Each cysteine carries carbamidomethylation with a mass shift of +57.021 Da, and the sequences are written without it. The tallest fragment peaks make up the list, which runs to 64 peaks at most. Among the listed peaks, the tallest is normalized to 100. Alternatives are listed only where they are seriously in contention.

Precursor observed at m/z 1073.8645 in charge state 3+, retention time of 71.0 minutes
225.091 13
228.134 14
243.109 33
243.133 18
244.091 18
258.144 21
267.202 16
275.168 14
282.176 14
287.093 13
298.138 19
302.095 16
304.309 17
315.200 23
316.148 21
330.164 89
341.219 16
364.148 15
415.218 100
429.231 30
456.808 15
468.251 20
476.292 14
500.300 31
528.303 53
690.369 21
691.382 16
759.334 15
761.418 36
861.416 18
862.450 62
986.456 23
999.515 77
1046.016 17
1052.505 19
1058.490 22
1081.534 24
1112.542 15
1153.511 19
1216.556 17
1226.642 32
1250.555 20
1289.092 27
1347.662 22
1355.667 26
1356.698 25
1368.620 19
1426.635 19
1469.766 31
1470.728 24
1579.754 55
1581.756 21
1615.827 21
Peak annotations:
275.168  y2
690.369  y6
761.418  y7
862.450  y8
999.515  y9
1226.642  y11
1355.667  y12
1615.827  y14
415.218  b4
528.303  b5
258.144  y2-NH3
282.176  b3-H2O
500.300  a5
298.138  int. VTD-H2O
316.148  int. VTD
330.164  int. TDI
429.231  int. VTDI
Likeliest peptide: VVTDIVDGNFATQDEFLENLHTASQSLQK, 90%
Elemental formula: C140H219N37O50 | Monoisotopic mass: 3218.5732 Da | Precursor error: -0.5 ppm | Intensity explained: 48% | Organism: Phaeodactylum tricornutum

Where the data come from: The specimen is from Phaeodactylum tricornutum. Sample conditions: material: cells. Protease for the digest: trypsin. Acquisition was done on Q Exactive Plus.